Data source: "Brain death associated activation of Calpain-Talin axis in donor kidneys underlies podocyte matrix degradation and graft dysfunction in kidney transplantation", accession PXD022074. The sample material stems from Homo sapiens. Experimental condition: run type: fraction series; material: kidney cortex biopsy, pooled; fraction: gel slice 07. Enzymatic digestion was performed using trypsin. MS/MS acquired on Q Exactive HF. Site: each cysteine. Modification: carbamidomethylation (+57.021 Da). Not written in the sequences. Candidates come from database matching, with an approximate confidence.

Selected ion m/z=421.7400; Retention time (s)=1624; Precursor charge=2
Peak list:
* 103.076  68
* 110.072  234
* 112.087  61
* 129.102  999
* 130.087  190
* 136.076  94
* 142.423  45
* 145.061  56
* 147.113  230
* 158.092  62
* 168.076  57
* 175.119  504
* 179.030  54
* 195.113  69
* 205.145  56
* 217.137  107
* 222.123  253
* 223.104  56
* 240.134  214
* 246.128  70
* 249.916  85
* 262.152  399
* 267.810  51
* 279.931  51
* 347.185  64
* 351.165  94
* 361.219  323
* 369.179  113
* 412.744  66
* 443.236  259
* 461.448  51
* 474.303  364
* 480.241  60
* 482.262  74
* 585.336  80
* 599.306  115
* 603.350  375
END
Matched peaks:
immonium R-NH3: 112.09
y1-NH3: 158.09
y1: 175.12
b2-H2O: 222.12
b2: 240.13
y2: 262.15
b3-H2O: 351.17
y3: 361.22
b3: 369.18
y4: 474.30
b4: 482.26
y5-H2O: 585.34
y5: 603.35
Top candidate: [Gln->pyro-Glu]-QKELVSR
Reliability: confident, 99%
Close rivals: none close
PTMs: cyclisation to pyroglutamate on the N-terminus
Formula: C36H63N11O12
Calculated monoisotopic mass: 841.4658 Da
Precursor mass error: -0.4 ppm
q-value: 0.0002
From protein: Aquaporin-3 (AQP3, Q92482)
Precursor neutral mass: 841.465 Da
Order taken from the database: Q1-K2